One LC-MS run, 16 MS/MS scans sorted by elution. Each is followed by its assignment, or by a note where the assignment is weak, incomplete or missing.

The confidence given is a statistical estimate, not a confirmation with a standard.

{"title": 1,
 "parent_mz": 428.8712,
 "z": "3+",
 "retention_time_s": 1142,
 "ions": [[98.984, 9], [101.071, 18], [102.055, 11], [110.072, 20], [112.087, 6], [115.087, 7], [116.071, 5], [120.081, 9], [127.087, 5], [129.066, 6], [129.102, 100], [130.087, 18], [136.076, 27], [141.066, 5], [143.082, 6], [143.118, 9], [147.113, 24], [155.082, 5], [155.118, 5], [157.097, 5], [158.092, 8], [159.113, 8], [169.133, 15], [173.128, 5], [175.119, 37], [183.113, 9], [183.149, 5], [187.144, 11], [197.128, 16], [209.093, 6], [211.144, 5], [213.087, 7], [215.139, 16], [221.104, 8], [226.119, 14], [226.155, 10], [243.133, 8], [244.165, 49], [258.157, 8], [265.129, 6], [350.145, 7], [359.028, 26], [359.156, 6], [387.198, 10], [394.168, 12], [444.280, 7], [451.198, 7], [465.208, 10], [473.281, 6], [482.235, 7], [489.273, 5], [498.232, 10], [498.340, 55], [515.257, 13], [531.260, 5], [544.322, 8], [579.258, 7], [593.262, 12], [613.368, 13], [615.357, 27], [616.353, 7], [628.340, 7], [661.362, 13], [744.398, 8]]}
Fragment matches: y1 = 175.119; y3 = 451.198; y4 = 579.258; b2 = 265.129; b3 = 394.168; b4 = 465.208; b5 = 593.262; b8^2 = 482.235; y1-NH3 = 158.092; y2-CH4SO = 258.157; y3-CH4SO = 387.198; y4-CH4SO = 515.257; y5-CH4SO = 628.340; imm(Q) = 101.071; imm(E) = 102.055; imm(H) = 110.072; imm(R-NH3) = 112.087
Call: (+26)-THEAQIQEM(ox)R
Match probability: 0.85
Modified residues: an acetaldehyde adduct on the N-terminus and oxidation on M9
Intensity explained: 24%

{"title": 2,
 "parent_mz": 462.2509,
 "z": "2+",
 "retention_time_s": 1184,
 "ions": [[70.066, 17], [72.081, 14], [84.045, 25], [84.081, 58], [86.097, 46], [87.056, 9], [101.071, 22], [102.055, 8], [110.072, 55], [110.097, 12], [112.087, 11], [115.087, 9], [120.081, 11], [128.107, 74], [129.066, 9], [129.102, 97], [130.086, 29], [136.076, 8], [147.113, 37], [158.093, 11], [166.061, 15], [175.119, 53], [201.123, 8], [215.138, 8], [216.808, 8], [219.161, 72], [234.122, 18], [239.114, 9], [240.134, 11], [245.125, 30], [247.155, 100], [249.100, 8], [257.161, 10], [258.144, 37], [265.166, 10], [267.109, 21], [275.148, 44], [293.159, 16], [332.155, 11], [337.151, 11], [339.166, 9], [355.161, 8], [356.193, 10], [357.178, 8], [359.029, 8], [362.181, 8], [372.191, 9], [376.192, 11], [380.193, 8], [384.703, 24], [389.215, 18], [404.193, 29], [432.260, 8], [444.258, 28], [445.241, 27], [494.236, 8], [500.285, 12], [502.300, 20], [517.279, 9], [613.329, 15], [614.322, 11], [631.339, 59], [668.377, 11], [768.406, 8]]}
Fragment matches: y1 = 147.113; y3 = 389.215; y4 = 502.300; y5 = 631.339; y6 = 768.406; y6^2 = 384.703; b2 = 293.159; y1-H2O = 129.102; y1-NH3 = 130.086; y2-H2O = 257.161; y2-NH3 = 258.144; y3-NH3 = 372.191; y5-H2O = 613.329; y5-NH3 = 614.322; y6-NH3^2 = 376.192; b2-H2O = 275.148; b3-H2O = 404.193; b4-H2O = 517.279; b6-H2O^2 = 380.193; a1 = 128.107; a2 = 265.166; ELN-H2O internal = 339.166; LNQ internal = 356.193; ELN internal = 357.178; HELN internal = 494.236; imm(E-H2O) = 84.045; imm(K-NH3) = 84.081; imm(L/I) = 86.097; imm(N) = 87.056; imm(Q) = 101.071; imm(E) = 102.055; imm(H) = 110.072
Call: (ac)-LHELNQK
Match probability: 0.85
Modified residues: acetylation on the N-terminus
Molecular formula: C40H66N12O13
Intensity explained: 58%

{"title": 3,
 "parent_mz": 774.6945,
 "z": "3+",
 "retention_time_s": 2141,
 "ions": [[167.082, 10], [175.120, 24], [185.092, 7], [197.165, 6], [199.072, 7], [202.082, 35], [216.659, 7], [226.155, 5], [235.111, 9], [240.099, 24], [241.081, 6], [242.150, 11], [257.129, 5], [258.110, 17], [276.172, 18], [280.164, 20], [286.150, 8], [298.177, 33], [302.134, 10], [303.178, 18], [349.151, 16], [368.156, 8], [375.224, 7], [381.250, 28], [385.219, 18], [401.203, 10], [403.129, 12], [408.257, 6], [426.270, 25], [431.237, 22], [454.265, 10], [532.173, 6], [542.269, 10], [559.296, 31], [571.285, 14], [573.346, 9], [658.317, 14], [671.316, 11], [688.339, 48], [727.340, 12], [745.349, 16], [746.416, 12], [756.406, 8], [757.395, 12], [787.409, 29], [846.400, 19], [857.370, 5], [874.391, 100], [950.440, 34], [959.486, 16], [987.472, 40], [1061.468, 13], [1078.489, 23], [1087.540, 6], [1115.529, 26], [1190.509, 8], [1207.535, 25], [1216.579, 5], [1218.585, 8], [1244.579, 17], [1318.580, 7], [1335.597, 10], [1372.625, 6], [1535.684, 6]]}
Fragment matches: y1 = 175.120; y2 = 303.178; y3 = 431.237; y4 = 559.296; y5 = 688.339; y6 = 787.409; y7 = 950.440; y8 = 1078.489; y9 = 1207.535; y10 = 1335.597; b3 = 385.219; b5 = 571.285; b5^2 = 286.150; b6 = 658.317; b7 = 745.349; b8 = 874.391; b9 = 987.472; b10 = 1115.529; b11 = 1244.579; b12 = 1372.625; b13 = 1535.684; y4-NH3 = 542.269; y5-NH3 = 671.316; y8-NH3 = 1061.468; y9-NH3 = 1190.509; y10-NH3 = 1318.580; b7-H2O = 727.340; b8-NH3 = 857.370; a8 = 846.400; a9 = 959.486; a10 = 1087.540; a11 = 1216.579; QE-H2O internal = 240.099; LQ internal = 242.150; QE internal = 258.110
Call: RLDGESSELQEQM(diox)VEQQQR
Match probability: 0.90
Modified residues: dioxidation on M13
Molecular formula: C91H152N30O39S
Intensity explained: 66%

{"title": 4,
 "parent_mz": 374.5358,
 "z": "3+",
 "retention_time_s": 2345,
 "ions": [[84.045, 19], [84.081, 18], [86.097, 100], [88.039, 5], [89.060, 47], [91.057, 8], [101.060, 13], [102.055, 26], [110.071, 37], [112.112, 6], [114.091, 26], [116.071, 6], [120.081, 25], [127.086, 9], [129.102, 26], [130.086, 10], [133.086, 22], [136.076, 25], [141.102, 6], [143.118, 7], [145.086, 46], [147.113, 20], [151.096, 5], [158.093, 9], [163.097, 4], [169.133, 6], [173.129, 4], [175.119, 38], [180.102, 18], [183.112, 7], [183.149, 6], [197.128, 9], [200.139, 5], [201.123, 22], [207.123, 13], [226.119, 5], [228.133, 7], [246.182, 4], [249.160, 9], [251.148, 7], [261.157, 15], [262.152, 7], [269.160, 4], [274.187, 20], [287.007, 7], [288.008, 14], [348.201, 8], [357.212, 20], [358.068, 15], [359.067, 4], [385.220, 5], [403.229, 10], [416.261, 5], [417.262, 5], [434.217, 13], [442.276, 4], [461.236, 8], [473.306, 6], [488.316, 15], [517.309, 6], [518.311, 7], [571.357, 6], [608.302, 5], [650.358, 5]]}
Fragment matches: y1 = 175.119; y2 = 274.187; y3 = 403.229; b3 = 348.201; y1-NH3 = 158.093; y3-H2O = 385.220; a1 = 112.112; a2 = 183.149; imm(E-H2O) = 84.045; imm(L/I) = 86.097; imm(E) = 102.055; imm(H) = 110.071
Call: (+26)-LAHEELEVR
Match probability: 0.25

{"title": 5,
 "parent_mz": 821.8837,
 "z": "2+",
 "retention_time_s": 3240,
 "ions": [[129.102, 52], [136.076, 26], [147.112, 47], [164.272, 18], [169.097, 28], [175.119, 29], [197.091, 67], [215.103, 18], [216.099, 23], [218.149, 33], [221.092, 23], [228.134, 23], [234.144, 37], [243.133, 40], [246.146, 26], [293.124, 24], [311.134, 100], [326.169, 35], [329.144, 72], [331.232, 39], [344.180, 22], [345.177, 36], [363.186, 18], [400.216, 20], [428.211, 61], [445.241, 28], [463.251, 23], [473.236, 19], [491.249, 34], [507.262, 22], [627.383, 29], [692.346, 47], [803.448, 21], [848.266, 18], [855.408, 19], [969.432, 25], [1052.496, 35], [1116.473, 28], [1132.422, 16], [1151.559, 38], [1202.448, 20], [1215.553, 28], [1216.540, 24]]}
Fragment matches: y1 = 147.112; y2 = 234.144; y3 = 363.186; y6 = 692.346; y7 = 855.408; y9 = 1116.473; y10 = 1215.553; b2 = 215.103; b3 = 329.144; b4 = 428.211; y1-H2O = 129.102; y3-H2O = 345.177; y10-CH4SO = 1151.559; b2-H2O = 197.091; b3-H2O = 311.134; a4 = 400.216; TN internal = 216.099; EI internal = 243.133; imm(Y) = 136.076
Call: (ac)-ATNVVM(ox)NYSEIESK
Match probability: 0.90
Modified residues: acetylation on the N-terminus and oxidation on M6
Molecular formula: C69H111N17O27S
Intensity explained: 56%

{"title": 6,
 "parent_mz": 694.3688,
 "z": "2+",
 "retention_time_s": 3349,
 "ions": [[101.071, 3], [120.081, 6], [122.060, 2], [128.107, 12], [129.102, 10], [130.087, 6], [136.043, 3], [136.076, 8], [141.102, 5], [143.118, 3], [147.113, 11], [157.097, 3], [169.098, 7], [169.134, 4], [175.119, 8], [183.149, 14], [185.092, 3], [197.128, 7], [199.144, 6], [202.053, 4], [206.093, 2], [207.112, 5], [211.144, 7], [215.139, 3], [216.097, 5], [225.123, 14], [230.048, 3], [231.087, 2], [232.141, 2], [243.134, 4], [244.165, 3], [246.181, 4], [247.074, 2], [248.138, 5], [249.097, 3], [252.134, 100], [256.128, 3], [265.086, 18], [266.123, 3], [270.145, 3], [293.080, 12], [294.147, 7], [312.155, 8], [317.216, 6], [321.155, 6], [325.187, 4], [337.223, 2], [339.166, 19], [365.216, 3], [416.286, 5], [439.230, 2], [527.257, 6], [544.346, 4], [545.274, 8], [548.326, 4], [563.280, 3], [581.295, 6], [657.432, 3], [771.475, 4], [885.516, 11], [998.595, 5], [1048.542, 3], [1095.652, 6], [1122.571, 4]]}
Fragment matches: y1 = 147.113; y2 = 246.181; y3 = 317.216; y4 = 416.286; y5 = 544.346; y6 = 657.432; y7 = 771.475; y8 = 885.516; y9 = 998.595; y10 = 1095.652; y10^2 = 548.326; b2 = 293.080; y1-H2O = 129.102; y1-NH3 = 130.087; a1 = 136.043; a2 = 265.086; PLN internal = 325.187; PLNN internal = 439.230; imm(Q) = 101.071
Call: M(diox)EPLNNLQVAVK
Match probability: 0.85
Modified residues: dioxidation on M1
Molecular formula: C59H102N16O20S
Intensity explained: 27%

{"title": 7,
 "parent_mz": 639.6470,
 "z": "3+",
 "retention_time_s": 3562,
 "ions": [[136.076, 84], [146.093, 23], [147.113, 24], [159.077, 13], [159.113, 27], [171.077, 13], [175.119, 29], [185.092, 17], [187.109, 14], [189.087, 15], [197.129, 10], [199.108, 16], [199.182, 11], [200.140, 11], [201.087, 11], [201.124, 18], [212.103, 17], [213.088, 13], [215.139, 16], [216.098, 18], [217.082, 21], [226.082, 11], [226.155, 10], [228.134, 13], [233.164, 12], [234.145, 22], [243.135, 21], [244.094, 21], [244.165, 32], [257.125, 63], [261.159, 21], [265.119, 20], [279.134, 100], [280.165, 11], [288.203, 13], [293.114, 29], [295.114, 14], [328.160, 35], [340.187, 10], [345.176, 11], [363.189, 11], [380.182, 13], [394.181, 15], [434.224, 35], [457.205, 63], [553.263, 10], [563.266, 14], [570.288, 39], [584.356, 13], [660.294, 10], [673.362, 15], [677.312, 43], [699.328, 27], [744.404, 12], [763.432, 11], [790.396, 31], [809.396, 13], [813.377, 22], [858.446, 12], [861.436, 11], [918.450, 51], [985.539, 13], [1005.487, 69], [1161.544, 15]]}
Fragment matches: none
Call: none found

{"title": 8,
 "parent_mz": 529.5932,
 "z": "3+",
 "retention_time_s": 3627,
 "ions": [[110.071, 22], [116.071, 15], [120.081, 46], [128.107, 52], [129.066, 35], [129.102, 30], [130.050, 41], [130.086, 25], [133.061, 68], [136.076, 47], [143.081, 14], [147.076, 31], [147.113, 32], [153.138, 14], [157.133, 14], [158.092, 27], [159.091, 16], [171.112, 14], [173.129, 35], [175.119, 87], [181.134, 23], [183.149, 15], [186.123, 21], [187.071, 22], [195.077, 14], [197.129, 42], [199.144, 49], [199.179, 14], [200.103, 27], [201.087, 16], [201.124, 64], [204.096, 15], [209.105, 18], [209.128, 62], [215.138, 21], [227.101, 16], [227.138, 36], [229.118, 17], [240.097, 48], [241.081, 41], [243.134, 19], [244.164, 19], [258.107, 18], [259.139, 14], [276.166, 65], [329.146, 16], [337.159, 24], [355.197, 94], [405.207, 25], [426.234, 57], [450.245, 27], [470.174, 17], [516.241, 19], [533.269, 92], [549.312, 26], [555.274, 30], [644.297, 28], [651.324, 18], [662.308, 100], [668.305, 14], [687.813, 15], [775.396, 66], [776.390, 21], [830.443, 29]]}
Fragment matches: y1 = 175.119; y2 = 276.166; y3 = 405.207; y4 = 533.269; y5 = 662.308; y6 = 775.396; b2 = 227.138; b3 = 355.197; b4 = 426.234; b5 = 555.274; y1-NH3 = 158.092; y2-NH3 = 259.139; y4-NH3 = 516.241; y5-H2O = 644.297; b2-H2O = 209.128; a1 = 128.107; a2 = 199.144; AQ internal = 200.103; AE internal = 201.087; LE-CO internal = 215.138; EQ-H2O internal = 240.097; LE internal = 243.134; EQ internal = 258.107; QAE internal = 329.146
Call: (ac)-LAQAEEQLEQETR
Match probability: 0.90
Modified residues: acetylation on the N-terminus
Molecular formula: C65H107N19O27
Intensity explained: 51%

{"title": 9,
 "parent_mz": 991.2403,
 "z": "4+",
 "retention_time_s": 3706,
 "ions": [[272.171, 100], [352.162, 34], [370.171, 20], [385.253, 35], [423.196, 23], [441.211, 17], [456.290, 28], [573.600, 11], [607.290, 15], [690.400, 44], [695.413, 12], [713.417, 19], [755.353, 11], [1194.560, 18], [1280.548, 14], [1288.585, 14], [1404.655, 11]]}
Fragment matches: y2 = 272.171; y3 = 385.253; y6 = 690.400; y10 = 1194.560; y27^2 = 1404.655; b5 = 456.290; b8 = 713.417; b8-H2O = 695.413; PGNT internal = 370.171; PGNTA internal = 441.211
Call: IVVGSSVAPGNTAPSPSSPTSPTSDATTSLEM(ox)NNPHAIPR with an M+1 precursor
Match probability: 0.55

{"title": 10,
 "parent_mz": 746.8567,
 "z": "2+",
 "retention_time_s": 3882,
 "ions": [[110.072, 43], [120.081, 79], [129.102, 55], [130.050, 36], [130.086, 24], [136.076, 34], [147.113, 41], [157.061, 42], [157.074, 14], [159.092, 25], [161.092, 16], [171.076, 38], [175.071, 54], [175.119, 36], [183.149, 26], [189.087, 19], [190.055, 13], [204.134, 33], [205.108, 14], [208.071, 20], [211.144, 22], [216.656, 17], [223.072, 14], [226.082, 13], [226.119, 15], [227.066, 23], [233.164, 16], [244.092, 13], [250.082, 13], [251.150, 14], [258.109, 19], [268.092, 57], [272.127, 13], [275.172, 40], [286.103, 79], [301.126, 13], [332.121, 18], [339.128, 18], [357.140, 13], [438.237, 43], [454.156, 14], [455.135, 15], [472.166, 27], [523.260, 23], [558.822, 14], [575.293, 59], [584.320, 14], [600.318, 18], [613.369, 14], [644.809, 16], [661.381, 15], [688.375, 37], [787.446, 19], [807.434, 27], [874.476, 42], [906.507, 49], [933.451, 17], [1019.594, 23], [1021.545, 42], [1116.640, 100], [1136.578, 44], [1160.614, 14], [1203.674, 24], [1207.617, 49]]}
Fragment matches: y1 = 147.113; y2 = 204.134; y3 = 275.172; y4 = 438.237; y5 = 575.293; y6 = 688.375; y7 = 787.446; y8 = 874.476; y9 = 1021.545; y10 = 1136.578; y11 = 1207.617; b2 = 286.103; b3 = 357.140; b4 = 472.166; y1-H2O = 129.102; y1-NH3 = 130.086; b2-H2O = 268.092; b3-H2O = 339.128; b4-H2O = 454.156; b4-NH3 = 455.135; a1 = 130.050; a2 = 258.109; LH internal = 251.150; imm(H) = 110.072; imm(F) = 120.081; imm(Y) = 136.076
Call: (ac)-DQADFSVLHYAGK
Match probability: 0.45

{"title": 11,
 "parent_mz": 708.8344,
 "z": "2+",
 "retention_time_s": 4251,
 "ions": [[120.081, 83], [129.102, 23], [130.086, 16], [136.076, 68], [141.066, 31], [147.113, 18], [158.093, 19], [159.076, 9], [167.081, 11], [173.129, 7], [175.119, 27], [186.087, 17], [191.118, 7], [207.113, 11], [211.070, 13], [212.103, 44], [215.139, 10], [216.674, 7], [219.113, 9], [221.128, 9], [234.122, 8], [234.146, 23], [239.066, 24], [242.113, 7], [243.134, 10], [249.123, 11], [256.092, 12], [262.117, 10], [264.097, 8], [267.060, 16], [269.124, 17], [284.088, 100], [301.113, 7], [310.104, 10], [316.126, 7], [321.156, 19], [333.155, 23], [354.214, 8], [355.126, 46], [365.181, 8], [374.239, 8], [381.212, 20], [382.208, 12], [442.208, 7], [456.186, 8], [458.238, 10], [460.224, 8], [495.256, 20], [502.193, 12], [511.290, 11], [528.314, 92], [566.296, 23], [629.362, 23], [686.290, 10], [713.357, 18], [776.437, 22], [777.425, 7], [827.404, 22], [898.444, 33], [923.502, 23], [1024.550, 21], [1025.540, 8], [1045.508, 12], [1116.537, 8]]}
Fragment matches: y1 = 147.113; y2 = 234.146; y3 = 381.212; y4 = 495.256; y5 = 566.296; y6 = 713.357; y7 = 827.404; y8 = 898.444; y9 = 1045.508; y10 = 1116.537; b1 = 186.087; b2 = 301.113; y1-H2O = 129.102; y1-NH3 = 130.086; b2-NH3 = 284.088; b3-NH3 = 355.126; b4-NH3 = 502.193; b6-H2O = 686.290; a1 = 158.093; AF-CO internal = 191.118; AF internal = 219.113; NF-CO internal = 234.122; NF internal = 262.117; FAN internal = 333.155; imm(F) = 120.081
Call: (cam)-QDAFANFANFSK
Match probability: 0.70
Competing matches: QD(cam)AFANFANFSK, probability 0.15

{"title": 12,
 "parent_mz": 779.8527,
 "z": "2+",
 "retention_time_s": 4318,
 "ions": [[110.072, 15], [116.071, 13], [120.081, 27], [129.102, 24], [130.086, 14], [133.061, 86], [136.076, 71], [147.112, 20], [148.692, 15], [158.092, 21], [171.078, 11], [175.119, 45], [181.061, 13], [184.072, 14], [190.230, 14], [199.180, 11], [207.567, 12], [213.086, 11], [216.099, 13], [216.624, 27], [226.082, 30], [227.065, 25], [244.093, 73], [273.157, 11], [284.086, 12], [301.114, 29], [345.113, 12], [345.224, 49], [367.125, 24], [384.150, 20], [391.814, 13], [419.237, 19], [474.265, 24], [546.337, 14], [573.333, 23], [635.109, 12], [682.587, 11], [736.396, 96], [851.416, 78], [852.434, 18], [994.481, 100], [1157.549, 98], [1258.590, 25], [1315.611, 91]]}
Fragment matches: y1 = 175.119; y3 = 345.224; y4 = 474.265; y5 = 573.333; y6 = 736.396; y7 = 851.416; y8 = 994.481; y9 = 1157.549; y10 = 1258.590; y11 = 1315.611; b2 = 244.093; b3 = 301.114; y1-NH3 = 158.092; b2-H2O = 226.082; b2-NH3 = 227.065; b3-NH3 = 284.086; b4-H2O = 384.150; a2 = 216.099; imm(Y) = 136.076
Call: DQGTYE(me)DYVEGLR
Match probability: 0.90
Modified residues: methylation on E6
Molecular formula: C67H99N17O26
Intensity explained: 67%

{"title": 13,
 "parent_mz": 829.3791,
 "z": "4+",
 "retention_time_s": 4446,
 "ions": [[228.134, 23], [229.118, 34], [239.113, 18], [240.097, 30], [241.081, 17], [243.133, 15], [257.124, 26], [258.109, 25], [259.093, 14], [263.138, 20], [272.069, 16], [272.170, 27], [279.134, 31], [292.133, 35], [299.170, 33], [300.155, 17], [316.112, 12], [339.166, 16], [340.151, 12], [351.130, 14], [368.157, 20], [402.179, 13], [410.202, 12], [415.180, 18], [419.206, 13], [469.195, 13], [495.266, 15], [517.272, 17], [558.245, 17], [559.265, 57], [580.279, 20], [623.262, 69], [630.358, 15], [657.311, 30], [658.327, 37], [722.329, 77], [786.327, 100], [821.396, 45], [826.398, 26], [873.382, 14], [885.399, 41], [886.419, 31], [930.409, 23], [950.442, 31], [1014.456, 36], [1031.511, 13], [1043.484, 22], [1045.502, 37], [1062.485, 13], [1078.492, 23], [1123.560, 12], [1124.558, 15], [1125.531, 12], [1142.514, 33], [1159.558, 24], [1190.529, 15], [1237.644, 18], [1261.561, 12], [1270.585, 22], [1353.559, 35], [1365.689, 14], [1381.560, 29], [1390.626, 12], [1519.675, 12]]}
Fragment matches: y2 = 272.170; y5 = 623.262; y6 = 786.327; y7 = 885.399; y8 = 1014.456; y9 = 1142.514; b3 = 300.155; b4 = 415.180; b6 = 657.311; b8 = 873.382; b9 = 930.409; b10 = 1043.484; b11 = 1190.529; b12 = 1261.561; b13 = 1390.626; b14 = 1519.675; y11-NH3 = 1381.560; VQA internal = 299.170; AED internal = 316.112
Call: VAEDLESEGLM(ox)AEEVQAVQQQEVYGM(diox)MPR
Match probability: 0.45
Competing matches: VAEDLESEGLM(ox)AEEVQAVQQQEVYGMM(diox)PR, probability 0.45

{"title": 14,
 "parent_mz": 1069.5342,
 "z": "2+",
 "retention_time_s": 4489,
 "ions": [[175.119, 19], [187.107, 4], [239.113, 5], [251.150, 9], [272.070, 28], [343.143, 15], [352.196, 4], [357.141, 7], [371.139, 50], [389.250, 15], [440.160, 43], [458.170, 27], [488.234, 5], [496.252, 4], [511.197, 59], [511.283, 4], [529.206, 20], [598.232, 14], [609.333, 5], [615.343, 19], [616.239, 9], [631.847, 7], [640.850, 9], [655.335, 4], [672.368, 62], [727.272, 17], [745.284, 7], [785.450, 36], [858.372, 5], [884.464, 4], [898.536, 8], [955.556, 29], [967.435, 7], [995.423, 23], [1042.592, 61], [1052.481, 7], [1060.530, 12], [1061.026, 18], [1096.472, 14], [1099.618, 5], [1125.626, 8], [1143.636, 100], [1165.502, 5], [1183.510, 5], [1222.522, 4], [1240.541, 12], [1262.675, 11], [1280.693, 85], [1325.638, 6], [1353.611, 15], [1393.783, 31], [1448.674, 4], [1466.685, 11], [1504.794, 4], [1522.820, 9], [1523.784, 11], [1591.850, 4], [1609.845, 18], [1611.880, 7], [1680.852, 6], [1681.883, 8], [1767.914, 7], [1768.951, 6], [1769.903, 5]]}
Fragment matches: y1 = 175.119; y3 = 389.250; y5 = 615.343; y6 = 672.368; y7 = 785.450; y8 = 898.536; y9 = 955.556; y10 = 1042.592; y11 = 1143.636; y12 = 1280.693; y12^2 = 640.850; y13 = 1393.783; y14 = 1522.820; y15 = 1609.845; y17 = 1767.914; y17^2 = 884.464; b2 = 272.070; b3 = 371.139; b4 = 458.170; b5 = 529.206; b6 = 616.239; b7 = 745.284; b8 = 858.372; b9 = 995.423; b10 = 1096.472; b11 = 1183.510; b13 = 1353.611; b14 = 1466.685; y6-NH3 = 655.335; y11-H2O = 1125.626; y12-H2O = 1262.675; y12-H2O^2 = 631.847; y15-H2O = 1591.850; b4-H2O = 440.160; b5-H2O = 511.197; b6-H2O = 598.232; b7-H2O = 727.272; b11-H2O = 1165.502; b12-H2O = 1222.522; b14-H2O = 1448.674; a3 = 343.143; a9 = 967.435; parent-H2O^2 = 1060.530; parent-NH3^2 = 1061.026; VS internal = 187.107; HT internal = 239.113; LH internal = 251.150; LHT internal = 352.196
Call: C(cam)Q(-nh3)VSASELHTSGILGPETLR
Match probability: 0.75

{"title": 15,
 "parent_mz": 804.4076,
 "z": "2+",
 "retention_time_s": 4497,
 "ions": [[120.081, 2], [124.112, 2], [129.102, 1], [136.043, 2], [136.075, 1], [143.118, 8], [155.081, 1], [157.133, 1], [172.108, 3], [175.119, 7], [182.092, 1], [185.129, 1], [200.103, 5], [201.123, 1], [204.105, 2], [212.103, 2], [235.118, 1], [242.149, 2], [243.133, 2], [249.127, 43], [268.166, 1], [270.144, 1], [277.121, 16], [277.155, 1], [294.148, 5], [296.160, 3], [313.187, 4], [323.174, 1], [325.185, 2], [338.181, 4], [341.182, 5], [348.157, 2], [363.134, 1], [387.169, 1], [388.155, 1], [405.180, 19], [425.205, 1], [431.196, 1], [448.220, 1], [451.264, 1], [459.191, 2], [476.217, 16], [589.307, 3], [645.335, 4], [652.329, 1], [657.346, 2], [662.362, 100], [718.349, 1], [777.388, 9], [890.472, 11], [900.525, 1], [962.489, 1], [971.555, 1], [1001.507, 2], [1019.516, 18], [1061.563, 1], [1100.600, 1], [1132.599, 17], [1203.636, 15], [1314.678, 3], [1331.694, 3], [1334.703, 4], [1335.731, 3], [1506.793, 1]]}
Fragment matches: y1 = 175.119; y2 = 338.181; y3 = 451.264; y5 = 662.362; y6 = 777.388; y7 = 890.472; y8 = 1019.516; y9 = 1132.599; y10 = 1203.636; y11 = 1331.694; b2 = 277.121; b3 = 405.180; b4 = 476.217; b5 = 589.307; b6 = 718.349; y5-NH3 = 645.335; y8-H2O = 1001.507; y11-NH3 = 1314.678; y11-H2O^2 = 657.346; b3-H2O = 387.169; b3-NH3 = 388.155; b4-NH3 = 459.191; a1 = 136.043; a2 = 249.127; a4 = 448.220; AL-CO internal = 157.133; QA-CO internal = 172.108; AL internal = 185.129; QA internal = 200.103; PN internal = 212.103; IQ internal = 242.149; LE internal = 243.133; LY internal = 277.155; IQA internal = 313.187; PNL internal = 325.185; imm(Y) = 136.075
Call: M(diox)IQALELDPNLYR
Match probability: 0.85
Modified residues: dioxidation on M1
Molecular formula: C70H114N18O23S
Intensity explained: 85%

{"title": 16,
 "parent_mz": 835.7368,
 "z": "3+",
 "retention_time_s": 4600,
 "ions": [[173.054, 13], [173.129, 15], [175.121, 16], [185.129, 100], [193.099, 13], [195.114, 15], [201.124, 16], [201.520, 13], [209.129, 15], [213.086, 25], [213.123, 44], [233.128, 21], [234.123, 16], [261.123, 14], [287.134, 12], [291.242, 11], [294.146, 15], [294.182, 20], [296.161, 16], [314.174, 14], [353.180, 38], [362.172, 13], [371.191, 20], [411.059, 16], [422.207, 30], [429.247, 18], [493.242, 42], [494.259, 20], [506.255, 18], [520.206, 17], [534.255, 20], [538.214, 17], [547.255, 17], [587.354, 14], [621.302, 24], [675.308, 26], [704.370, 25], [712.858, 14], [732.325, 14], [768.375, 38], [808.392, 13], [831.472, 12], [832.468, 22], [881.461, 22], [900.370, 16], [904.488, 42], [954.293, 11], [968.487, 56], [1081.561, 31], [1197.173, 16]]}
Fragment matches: y3 = 422.207; y4 = 493.242; y5 = 621.302; y6 = 768.375; y7 = 881.461; y8 = 968.487; y9 = 1081.561; b2 = 213.123; b3 = 314.174; b4 = 371.191; b5 = 534.255; y4-CH4SO = 429.247; y6-CH4SO = 704.370; y8-CH4SO = 904.488; b2-H2O = 195.114; b3-H2O = 296.161; b4-H2O = 353.180; b7-H2O = 732.325; a2 = 185.129; VT-CO internal = 173.129; VT internal = 201.124; DP internal = 213.086; PY-CO internal = 233.128; PY internal = 261.123; TGQ internal = 287.134; PYT internal = 362.172; PYTGQQ internal = 675.308
Call: (ac)-AVTGYTDPYTGQQISLFQAM(ox)QK
Match probability: 0.90
Modified residues: acetylation on the N-terminus and oxidation on M20
Molecular formula: C111H169N27O37S
Intensity explained: 68%

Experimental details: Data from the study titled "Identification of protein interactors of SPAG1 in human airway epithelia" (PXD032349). This sample is of Homo sapiens origin. Protease for the digest: trypsin. The measurements used Q Exactive HF as the mass spectrometer and HCD for fragmentation.